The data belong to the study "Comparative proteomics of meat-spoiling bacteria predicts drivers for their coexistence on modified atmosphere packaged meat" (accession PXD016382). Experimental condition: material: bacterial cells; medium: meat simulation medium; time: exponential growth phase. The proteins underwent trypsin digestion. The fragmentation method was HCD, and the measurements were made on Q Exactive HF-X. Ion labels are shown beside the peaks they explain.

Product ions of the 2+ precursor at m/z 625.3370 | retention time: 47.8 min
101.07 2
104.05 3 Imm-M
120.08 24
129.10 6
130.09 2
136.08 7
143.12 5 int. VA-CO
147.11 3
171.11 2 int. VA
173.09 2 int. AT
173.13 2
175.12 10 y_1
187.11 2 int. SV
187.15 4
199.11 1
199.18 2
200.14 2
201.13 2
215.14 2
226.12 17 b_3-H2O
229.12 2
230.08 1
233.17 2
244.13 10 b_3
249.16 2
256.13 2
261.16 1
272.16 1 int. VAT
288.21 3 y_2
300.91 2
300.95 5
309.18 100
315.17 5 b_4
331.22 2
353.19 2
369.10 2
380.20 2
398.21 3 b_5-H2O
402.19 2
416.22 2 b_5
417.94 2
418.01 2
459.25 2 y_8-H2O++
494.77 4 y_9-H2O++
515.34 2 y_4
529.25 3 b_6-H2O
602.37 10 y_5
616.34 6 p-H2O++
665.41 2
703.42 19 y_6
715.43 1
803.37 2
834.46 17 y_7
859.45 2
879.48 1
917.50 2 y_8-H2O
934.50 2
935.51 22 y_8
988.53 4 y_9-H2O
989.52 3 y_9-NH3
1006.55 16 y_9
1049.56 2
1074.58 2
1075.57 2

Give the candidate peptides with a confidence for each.
1. GSVATMTSNILR, fairly high